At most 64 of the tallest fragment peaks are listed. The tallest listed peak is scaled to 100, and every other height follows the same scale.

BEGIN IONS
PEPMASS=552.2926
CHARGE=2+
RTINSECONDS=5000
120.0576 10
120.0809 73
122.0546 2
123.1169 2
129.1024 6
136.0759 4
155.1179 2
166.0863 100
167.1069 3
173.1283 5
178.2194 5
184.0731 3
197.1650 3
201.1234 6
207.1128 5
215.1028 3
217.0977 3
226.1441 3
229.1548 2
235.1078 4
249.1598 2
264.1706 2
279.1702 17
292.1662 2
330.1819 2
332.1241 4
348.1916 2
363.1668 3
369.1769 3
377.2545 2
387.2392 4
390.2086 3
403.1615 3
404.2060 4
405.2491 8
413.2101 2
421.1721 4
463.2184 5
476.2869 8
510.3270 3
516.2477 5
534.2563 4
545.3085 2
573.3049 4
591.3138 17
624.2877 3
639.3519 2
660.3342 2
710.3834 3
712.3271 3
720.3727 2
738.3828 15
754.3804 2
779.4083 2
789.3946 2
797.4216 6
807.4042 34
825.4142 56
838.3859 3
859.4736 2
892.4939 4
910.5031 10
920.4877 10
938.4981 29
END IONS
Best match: KYIADFSLF (very strong)
Molecular formula: C55H78N10O14
Monoisotopic mass: 1102.5699 Da
Precursor error: +0.7 ppm
Matched intensity: 81%
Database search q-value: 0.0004
Organism: Homo sapiens
Neutral mass: 1102.571 Da
Fragment ions: 120.0809 is Imm-F, 136.0759 is Imm-Y, 166.0863 is y1, 173.1283 is int(SL-CO), 201.1234 is int(SL), 207.1128 is int(FS-CO), 217.0977 is int(FS-H2O), 235.1078 is int(FS), 264.1706 is a2, 279.1702 is y2, 292.1662 is b2, 348.1916 is y3-H2O, 377.2545 is a3, 387.2392 is b3-H2O, 404.2060 is b7-H2O 2+, 405.2491 is b3, 413.2101 is b7 2+, 421.1721 is int(ADFS), 463.2184 is int(YIAD), 476.2869 is b4, 573.3049 is b5-H2O, 591.3138 is b5, 710.3834 is a6, 720.3727 is b6-H2O, 738.3828 is b6, 797.4216 is a7, 807.4042 is b7-H2O, 825.4142 is b7, 910.5031 is a8, 920.4877 is b8-H2O, 938.4981 is b8

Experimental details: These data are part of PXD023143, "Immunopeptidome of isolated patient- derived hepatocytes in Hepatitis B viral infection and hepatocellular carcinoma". Biological source: Homo sapiens. Sample details: extract: HLA-I bound peptides (immunoprecipitation). Proteolytic digestion was not part of the sample preparation. The mass spectrometer used was Orbitrap Fusion Lumos, with HCD as the fragmentation method.